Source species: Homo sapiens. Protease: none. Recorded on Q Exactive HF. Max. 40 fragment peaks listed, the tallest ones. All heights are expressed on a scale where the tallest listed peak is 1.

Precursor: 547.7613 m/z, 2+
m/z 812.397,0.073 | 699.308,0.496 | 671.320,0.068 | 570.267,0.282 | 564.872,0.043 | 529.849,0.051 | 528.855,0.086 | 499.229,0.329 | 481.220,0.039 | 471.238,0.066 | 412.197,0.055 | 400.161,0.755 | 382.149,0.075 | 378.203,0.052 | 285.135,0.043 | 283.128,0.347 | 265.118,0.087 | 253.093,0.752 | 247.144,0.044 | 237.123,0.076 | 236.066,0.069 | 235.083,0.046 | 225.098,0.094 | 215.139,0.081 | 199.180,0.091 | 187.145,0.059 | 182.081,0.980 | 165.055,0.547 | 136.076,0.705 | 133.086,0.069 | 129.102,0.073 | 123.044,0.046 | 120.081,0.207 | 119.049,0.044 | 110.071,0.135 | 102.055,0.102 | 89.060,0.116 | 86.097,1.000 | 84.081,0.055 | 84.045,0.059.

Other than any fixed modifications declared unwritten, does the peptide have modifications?
No reportable modification.

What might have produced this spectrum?
DHFVAELTY (very strong, 99%)

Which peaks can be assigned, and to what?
{"y1 +Y": 182.081, "y2 +T": 283.128, "b2 +DH": 253.093, "b3 +F": 400.161, "b4 +V": 499.229, "b5 +A": 570.267, "b6 +E": 699.308, "b7 +L": 812.397, "y2-H2O": 265.118, "y3-H2O": 378.203, "b2-H2O": 235.083, "b3-H2O": 382.149, "b4-H2O": 481.220, "a2": 225.098, "a4": 471.238, "LT-CO internal": 187.145, "LT internal": 215.139, "FV internal": 247.144, "HF internal": 285.135, "E-H2O immonium": 84.045, "L/I immonium": 86.097, "E immonium": 102.055, "H immonium": 110.071, "F immonium": 120.081, "Y immonium": 136.076}

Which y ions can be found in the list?
y1 and y2.

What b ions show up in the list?
b2, b3, b4, b5, b6 and b7.